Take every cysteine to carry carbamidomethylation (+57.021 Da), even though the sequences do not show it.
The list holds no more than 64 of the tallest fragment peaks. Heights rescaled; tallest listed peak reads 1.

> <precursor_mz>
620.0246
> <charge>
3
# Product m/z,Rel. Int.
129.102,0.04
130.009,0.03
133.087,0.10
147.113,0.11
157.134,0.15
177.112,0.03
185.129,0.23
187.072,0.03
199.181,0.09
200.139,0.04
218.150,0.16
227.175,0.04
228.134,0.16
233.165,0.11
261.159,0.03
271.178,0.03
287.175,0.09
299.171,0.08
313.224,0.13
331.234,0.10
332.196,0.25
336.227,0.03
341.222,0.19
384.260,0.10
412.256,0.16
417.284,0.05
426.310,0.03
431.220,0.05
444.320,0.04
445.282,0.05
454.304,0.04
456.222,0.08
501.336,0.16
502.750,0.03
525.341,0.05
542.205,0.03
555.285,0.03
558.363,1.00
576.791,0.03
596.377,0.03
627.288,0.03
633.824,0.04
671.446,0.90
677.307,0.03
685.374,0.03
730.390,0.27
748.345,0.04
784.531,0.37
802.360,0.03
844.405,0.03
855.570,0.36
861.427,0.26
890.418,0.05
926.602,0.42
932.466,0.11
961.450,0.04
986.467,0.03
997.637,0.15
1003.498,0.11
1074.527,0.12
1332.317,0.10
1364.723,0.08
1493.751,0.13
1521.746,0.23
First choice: IAFIGGGNMAAAIIGGLLAK [secure, 99%]
PTMs: none
Chemical formula: C85H144N22O22S
Mass error: -1.4 ppm
Bonds covered: 15 of 19
Measured neutral mass: 1857.052 Da
Residues the ladder does not order: I1-A2, G5-N8
Annotated peaks: 129.102 [y1-H2O], 147.113 [y1], 157.134 [a2], 185.129 [b2], 199.181 [II-CO internal], 200.139 [y2-H2O], 218.150 [y2], 227.175 [II internal], 228.134 [IGG internal], 233.165 [FI-CO internal], 261.159 [FI internal], 313.224 [y3-H2O], 331.234 [y3], 332.196 [b3], 336.227 [y7^2], 341.222 [IIGG internal], 384.260 [y8-NH3^2], 417.284 [a4], 426.310 [y4-H2O], 444.320 [y4], 445.282 [b4], 501.336 [y5], 558.363 [y6], 671.446 [y7], 730.390 [b8], 784.531 [y8], 844.405 [b9-NH3], 855.570 [y9], 861.427 [b9], 926.602 [y10], 932.466 [b10], 986.467 [b11-NH3], 997.637 [y11], 1003.498 [b11], 1074.527 [b12]

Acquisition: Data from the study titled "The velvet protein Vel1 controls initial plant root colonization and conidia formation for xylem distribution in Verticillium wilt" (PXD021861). The sample was sourced from Verticillium dahliae JR2. The sample was digested using trypsin. Analysis was carried out on Q Exactive HF. The peak lists were processed by MaxQuant, which moves fragments of known charge to their 1+ m/z.